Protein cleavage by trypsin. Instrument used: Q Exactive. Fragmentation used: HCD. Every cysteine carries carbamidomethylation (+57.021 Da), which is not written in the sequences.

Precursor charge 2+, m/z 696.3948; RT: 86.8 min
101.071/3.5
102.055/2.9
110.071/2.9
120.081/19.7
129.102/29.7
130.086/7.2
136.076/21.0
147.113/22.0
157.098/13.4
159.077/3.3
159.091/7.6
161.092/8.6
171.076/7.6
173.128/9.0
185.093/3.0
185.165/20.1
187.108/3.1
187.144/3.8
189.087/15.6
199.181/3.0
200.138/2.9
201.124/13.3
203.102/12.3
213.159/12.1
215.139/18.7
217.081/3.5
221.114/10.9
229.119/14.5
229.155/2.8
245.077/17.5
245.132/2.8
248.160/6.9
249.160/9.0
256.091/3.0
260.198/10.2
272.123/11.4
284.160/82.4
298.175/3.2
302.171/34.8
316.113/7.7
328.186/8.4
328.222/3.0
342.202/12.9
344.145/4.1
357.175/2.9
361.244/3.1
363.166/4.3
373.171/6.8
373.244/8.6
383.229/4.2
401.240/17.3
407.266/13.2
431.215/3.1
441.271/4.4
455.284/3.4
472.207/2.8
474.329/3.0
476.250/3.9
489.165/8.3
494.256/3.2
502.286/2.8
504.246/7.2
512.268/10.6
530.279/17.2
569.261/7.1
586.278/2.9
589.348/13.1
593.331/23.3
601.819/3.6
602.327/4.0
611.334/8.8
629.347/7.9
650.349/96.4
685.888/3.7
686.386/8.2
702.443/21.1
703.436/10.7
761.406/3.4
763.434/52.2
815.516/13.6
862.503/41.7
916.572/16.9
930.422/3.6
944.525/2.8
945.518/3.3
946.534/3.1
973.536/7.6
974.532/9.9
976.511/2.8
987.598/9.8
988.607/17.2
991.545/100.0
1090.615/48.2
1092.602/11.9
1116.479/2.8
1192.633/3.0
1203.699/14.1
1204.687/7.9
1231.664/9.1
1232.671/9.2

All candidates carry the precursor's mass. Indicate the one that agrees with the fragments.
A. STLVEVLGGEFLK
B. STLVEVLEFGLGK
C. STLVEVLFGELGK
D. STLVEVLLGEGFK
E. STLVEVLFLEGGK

Select A (STLVEVLGGEFLK).

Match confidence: 0.99
Assigned peaks: 991.545 y9; 650.349 y6; 284.160 b3-H2O; 763.434 y7; 1090.615 y10; 862.503 y8; 302.171 b3; 129.102 y1-H2O; 593.331 y5; 147.113 y1; 185.165 int LV-CO; 120.081 F immonium; 215.139 int TL; 401.240 b4; 530.279 b5; 189.087 b2; 229.119 int VE; 1203.699 y11; 201.124 int VE-CO; 407.266 y3; 342.202 int LVE; 213.159 int LV; 512.268 b5-H2O; 260.198 y2; 611.334 b6-H2O; 161.092 a2; 373.244 a4; 328.186 int VEV; 629.347 b6; 973.536 y9-H2O; 171.076 b2-H2O; 130.086 y1-NH3; 441.271 int LVEV; 383.229 b4-H2O; 187.144 int TL-CO; 102.055 E immonium; 357.175 int LGGE; 502.286 a5